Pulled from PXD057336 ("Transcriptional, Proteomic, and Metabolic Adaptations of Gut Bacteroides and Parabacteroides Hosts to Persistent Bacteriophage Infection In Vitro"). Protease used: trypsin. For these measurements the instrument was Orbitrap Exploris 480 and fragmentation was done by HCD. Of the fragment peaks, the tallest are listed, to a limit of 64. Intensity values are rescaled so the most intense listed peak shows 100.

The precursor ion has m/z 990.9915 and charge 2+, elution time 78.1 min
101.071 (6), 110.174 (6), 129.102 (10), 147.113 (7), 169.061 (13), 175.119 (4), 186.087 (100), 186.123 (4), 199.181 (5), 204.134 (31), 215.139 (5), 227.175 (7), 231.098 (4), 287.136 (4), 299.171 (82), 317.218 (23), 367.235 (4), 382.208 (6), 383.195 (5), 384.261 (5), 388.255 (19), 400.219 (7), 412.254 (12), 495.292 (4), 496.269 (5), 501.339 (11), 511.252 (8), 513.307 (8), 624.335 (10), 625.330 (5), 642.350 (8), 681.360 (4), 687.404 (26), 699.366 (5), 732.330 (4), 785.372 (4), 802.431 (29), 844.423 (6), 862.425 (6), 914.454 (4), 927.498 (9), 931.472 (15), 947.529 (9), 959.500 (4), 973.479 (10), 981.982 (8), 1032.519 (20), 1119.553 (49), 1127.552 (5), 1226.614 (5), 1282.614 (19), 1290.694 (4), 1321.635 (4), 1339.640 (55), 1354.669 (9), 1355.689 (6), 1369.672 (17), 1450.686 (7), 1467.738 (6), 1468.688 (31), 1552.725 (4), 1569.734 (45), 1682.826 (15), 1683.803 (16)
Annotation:
- 101.071: Imm-Q
- 129.102: y1-18
- 147.113: y1
- 169.061: b2-17
- 186.087: b2
- 186.123: y2-18
- 199.181: int(IL-28)
- 204.134: y2
- 215.139: int(LT)
- 227.175: int(IL)
- 231.098: int(TE)
- 299.171: b3
- 317.218: y3
- 384.261: a4
- 388.255: y4
- 412.254: b4
- 495.292: b5-18
- 501.339: y5
- 513.307: b5
- 624.335: b6-18
- 642.350: b6
- 681.360: b7-18
- 687.404: y7
- 699.366: b7
- 785.372: y15^2
- 802.431: y8
- 844.423: b8-18
- 862.425: b8
- 914.454: y9-17
- 931.472: y9
- 981.982: precursor-18^2
- 1032.519: y10
- 1119.553: y11
- 1282.614: y12
- 1321.635: y13-18
- 1339.640: y13
- 1468.688: y14
- 1569.734: y15
- 1682.826: y16
Best hit: GQILTEGYSTEN[Deamidated]GELALGK (0.99)
PTMs: deamidation on N12; Precursor mass error: -0.2 ppm; Explained intensity: 81%; Cleavages seen: 16 of 18; Protein match: DNA-directed RNA polymerase subunit beta (rpoB, A0A4Q5HJ40)